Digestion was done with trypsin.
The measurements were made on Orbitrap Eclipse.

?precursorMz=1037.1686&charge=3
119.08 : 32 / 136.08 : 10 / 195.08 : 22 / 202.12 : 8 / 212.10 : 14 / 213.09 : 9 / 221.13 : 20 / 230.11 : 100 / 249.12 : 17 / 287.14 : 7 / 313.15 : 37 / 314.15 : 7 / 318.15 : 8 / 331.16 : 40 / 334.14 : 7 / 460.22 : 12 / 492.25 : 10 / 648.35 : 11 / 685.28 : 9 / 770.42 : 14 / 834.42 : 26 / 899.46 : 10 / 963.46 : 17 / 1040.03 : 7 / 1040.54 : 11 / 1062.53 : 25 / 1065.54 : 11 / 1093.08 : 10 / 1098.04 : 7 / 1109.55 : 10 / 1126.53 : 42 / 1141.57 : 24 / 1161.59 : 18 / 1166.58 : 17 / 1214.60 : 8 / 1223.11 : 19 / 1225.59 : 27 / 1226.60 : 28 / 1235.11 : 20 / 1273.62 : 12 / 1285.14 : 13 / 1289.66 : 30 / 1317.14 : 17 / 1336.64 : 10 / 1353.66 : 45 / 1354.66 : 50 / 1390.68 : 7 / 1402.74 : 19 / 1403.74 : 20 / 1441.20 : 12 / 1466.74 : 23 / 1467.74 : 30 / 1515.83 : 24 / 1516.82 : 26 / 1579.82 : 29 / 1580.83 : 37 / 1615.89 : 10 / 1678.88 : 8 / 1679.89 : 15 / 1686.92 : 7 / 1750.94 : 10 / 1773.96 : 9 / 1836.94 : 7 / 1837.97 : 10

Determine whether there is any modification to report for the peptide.
Yes. Reportable: oxidation on M25.

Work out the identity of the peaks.
492.25 y4, 648.35 y5 +R, 834.42 y7 +GE, 963.46 y8 +E, 1126.53 y9 +Y, 1225.59 y10 +V, 1353.66 y11 +Q, 1466.74 y12 +I, 1579.82 y13 +L, 1678.88 y14 +V, 1836.94 y16 +SA, 1040.03 y18++ +NQ, 230.11 b2 +TQ, 331.16 b3 +T, 770.42 y7-CH4SO, 899.46 y8-CH4SO, 1062.53 y9-CH4SO, 1161.59 y10-CH4SO, 1289.66 y11-CH4SO, 1336.64 y11-NH3, 1402.74 y12-CH4SO, 1515.83 y13-CH4SO, 212.10 b2-H2O, 213.09 b2-NH3, 313.15 b3-H2O, 460.22 b4-H2O, 202.12 a2, 221.13 internal-TF-CO, 249.12 internal-TF, 287.14 internal-QSA, 136.08 imm Y, 1040.54 y18++ isotope, 1226.60 y10 isotope, 1354.66 y11 isotope, 1403.74 y12-CH4SO isotope, 1467.74 y12 isotope, 1516.82 y13-CH4SO isotope, 1580.83 y13 isotope, 1679.89 y14 isotope

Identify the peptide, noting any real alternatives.
1. TQTFSTYSDNQSAVLIQVYEGERPM[Oxidation]TK (prob. 99%)

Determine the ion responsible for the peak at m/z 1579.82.
For m/z 1579.82, the assignment is y13: the last 13 residues (LIQVYEGERPMTK), charge 1+.

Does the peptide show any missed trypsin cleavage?
Count: 0.

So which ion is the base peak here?
m/z 230.11 is assigned as b2, that is, the first 2 residues (TQ), charge 1+.